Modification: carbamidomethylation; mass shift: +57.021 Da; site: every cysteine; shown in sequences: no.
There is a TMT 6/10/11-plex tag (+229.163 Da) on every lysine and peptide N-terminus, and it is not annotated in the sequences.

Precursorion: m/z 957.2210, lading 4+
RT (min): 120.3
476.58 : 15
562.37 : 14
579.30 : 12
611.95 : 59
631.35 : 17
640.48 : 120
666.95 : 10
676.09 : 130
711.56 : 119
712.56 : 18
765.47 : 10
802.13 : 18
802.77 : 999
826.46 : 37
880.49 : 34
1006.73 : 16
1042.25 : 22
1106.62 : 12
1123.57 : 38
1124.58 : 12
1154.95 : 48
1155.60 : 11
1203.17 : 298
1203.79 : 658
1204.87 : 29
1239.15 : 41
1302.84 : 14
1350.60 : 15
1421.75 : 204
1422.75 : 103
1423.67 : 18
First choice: GYEWDAGDVGAAPPGAAPAPGIFSSQPGHTPHPAASR
Confidence in the match: very likely
Error: +1.3 ppm | Intensity explained: 71% | Bond coverage: 9 of 36 | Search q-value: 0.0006 | Protein's organism: Homo sapiens | Order not fixed by the main ion series: G1-W4, A6-D8, P14-A16, A17-R37
Assignments: 611.95 -> b9++ | 640.48 -> b10++ | 676.09 -> b11++ | 711.56 -> b12++ | 765.47 -> b4 | 802.77 -> y25+++ | 826.46 -> y26+++ | 880.49 -> b5 | 1042.25 -> y21++ | 1123.57 -> b8 | 1124.58 -> b8 isotope | 1154.95 -> y24++ | 1203.17 -> y25++ | 1421.75 -> b12 | 1422.75 -> b12 isotope

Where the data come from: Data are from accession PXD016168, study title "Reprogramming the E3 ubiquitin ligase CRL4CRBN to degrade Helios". The sample material stems from Homo sapiens. Sample conditions: run type: fraction series; strain: Jurkat; material: cells; health: T-cell acute lymphoblastic leukemia cell line; time: 4 hours; tmt channels: vehicle (DMSO) x3, ALV1 1 µM, ALV2 1 µM; fraction: 16. Proteolysis: trypsin. MS/MS on Orbitrap Fusion Lumos, fragmentation by CID. Expect fragment mass errors of up to 0.5 m/z.